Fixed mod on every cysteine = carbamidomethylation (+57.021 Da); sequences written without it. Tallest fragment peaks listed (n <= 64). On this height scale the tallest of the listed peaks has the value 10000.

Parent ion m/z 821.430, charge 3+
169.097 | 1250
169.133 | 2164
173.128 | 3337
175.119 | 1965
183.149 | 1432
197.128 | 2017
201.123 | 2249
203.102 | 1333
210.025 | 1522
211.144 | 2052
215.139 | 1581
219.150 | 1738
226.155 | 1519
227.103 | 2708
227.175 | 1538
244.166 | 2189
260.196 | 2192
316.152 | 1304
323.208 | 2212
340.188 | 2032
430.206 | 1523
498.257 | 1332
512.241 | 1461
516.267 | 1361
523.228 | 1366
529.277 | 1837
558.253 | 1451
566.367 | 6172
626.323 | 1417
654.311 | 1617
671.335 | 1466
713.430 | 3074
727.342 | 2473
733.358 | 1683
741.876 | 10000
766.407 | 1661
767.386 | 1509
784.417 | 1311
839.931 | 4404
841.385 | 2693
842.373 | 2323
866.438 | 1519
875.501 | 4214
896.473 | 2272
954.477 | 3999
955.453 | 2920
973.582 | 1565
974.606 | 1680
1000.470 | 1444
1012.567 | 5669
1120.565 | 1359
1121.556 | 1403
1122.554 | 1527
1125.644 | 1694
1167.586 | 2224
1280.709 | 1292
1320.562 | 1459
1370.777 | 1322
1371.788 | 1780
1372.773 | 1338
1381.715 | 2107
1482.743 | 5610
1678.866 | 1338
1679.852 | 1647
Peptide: AGNSDLILPVPAFNVINGGSHAGNK (prob. 90%)
Modifications: none
Chemical formula: C108H172N32O34
Calculated monoisotopic mass: 2461.2714 Da
Share of listed intensity explained: 36%
Bonds covered: 8 of 24
Neutral mass: 2461.268 Da
Order taken from the database: A1-L6, P9-V10, P11-F13, N14-V15, G18-K25
Identified fragments:
169.097 | 1250 [n/a]
169.133 | 2164 [n/a]
173.128 | 3337 [n/a]
175.119 | 1965 [n/a]
183.149 | 1432 [n/a]
197.128 | 2017 [n/a]
201.123 | 2249 [n/a]
203.102 | 1333 [n/a]
210.025 | 1522 [n/a]
211.144 | 2052 [n/a]
215.139 | 1581 [n/a]
219.150 | 1738 [n/a]
226.155 | 1519 [n/a]
227.103 | 2708 [n/a]
227.175 | 1538 [n/a]
244.166 | 2189 [n/a]
260.196 | 2192 [n/a]
316.152 | 1304 [int(SDL)]
323.208 | 2212 [n/a]
340.188 | 2032 [n/a]
430.206 | 1523 [int(PAFN)]
498.257 | 1332 [n/a]
512.241 | 1461 [n/a]
516.267 | 1361 [n/a]
523.228 | 1366 [n/a]
529.277 | 1837 [int(PAFNV)]
558.253 | 1451 [b(6)]
566.367 | 6172 [n/a]
626.323 | 1417 [n/a]
654.311 | 1617 [b(7)-NH3]
671.335 | 1466 [b(7)]
713.430 | 3074 [n/a]
727.342 | 2473 [y(8)]
733.358 | 1683 [y(15)-NH3²⁺]
741.876 | 10000 [y(15)²⁺]
766.407 | 1661 [b(8)-H2O]
767.386 | 1509 [b(8)-NH3]
784.417 | 1311 [b(8)]
839.931 | 4404 [y(17)²⁺]
841.385 | 2693 [y(9)]
842.373 | 2323 [n/a]
866.438 | 1519 [n/a]
875.501 | 4214 [n/a]
896.473 | 2272 [y(18)²⁺]
954.477 | 3999 [y(10)]
955.453 | 2920 [n/a]
973.582 | 1565 [n/a]
974.606 | 1680 [n/a]
1000.470 | 1444 [n/a]
1012.567 | 5669 [n/a]
1120.565 | 1359 [n/a]
1121.556 | 1403 [n/a]
1122.554 | 1527 [n/a]
1125.644 | 1694 [n/a]
1167.586 | 2224 [y(12)]
1280.709 | 1292 [n/a]
1320.562 | 1459 [n/a]
1370.777 | 1322 [n/a]
1371.788 | 1780 [n/a]
1372.773 | 1338 [n/a]
1381.715 | 2107 [n/a]
1482.743 | 5610 [y(15)]
1678.866 | 1338 [y(17)]
1679.852 | 1647 [n/a]

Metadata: Organism: Homo sapiens. Experimental condition: material: lung tissue; clinical group: lung adenocarcinoma tumor; method: nanoLC-MS/MS, Q Exactive Plus, data-dependent, label-free. Peptides were fragmented with HCD.